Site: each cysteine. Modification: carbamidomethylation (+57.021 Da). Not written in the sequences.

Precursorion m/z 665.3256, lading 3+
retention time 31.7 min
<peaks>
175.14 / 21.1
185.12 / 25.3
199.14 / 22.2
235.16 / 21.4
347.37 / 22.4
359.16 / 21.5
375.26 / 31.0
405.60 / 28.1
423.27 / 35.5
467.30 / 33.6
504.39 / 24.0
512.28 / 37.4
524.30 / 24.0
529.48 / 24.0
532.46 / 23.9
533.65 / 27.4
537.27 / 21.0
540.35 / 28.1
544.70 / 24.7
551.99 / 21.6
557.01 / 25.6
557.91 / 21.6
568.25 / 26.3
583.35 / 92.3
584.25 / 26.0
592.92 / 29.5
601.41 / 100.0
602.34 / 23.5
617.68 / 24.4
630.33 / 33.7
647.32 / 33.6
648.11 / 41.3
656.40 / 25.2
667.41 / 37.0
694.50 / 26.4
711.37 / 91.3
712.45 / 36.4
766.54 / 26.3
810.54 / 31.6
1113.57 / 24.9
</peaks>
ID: M(ox)EKYVVDSDTVQAHTVR
How sure: 99%
Alternative assignments: -
Formula: C84H136N24O30S; Theoretical neutral mass: 1992.9575 Da; Mass error: -1.3 ppm; Share of listed intensity explained: 39%; Cleavages seen: 10 of 16; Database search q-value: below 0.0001; Observed mass: 1992.955 Da
Fragment assignments:
mz,ion
175.14,y(1)
375.26,y(3)
512.28,y(4)
568.25,b(4)
583.35,y(5)
584.25,y(5) isotope
592.92,b(10)^2
667.41,b(5)
711.37,y(6)
712.45,y(6) isotope
766.54,b(6)
810.54,y(7) or b(14)^2
1113.57,y(10)

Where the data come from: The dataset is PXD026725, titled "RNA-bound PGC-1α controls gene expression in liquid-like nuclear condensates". The sample material stems from Mus musculus. The digestion used trypsin. The fragment scans are low resolution (about ±0.5 m/z).